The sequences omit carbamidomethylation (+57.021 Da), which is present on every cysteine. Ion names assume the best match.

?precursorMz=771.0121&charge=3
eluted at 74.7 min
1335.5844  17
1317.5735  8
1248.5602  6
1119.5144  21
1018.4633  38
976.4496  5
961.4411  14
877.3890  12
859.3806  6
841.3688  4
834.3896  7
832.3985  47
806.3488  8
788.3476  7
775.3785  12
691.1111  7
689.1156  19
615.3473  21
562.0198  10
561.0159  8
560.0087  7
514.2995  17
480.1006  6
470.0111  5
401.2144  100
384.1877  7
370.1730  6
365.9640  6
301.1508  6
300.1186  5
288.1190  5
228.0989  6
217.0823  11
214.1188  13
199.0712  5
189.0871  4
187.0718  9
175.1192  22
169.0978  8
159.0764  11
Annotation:
* 159.0764 = int AS
* 175.1192 = y1
* 187.0718 = int GE
* 189.0871 = int ST
* 199.0712 = int SE-H2O
* 214.1188 = b3
* 217.0823 = int SE
* 288.1190 = int ETG
* 301.1508 = b4
* 370.1730 = b5-H2O
* 384.1877 = y3-NH3
* 401.2144 = y3
* 514.2995 = y4
* 615.3473 = y5
* 775.3785 = y6
* 788.3476 = b9-H2O
* 806.3488 = b9
* 832.3985 = y7
* 859.3806 = b10-H2O
* 877.3890 = b10
* 961.4411 = y8
* 976.4496 = b11
* 1018.4633 = y9
* 1119.5144 = y10
* 1248.5602 = y11
* 1317.5735 = y12-H2O
* 1335.5844 = y12
Match: AAASSSTTEAVSETGEGCTLPER (0.90)
PTMs: only the fixed ones
Calculated monoisotopic mass: 2310.0281 Da
Error: -5.9 ppm
Explained intensity: 82%
Backbone bonds with an ion: 15 of 22
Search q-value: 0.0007
Precursor neutral mass: 2310.014 Da
Residues the ladder does not order: S5-E9, P21-E22

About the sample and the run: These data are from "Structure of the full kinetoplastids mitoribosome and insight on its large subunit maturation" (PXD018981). The study's record names Leishmania tarentolae and Trypanosoma cruzi cruzi. The digestion used trypsin. Measurements were performed with Q Exactive as the instrument.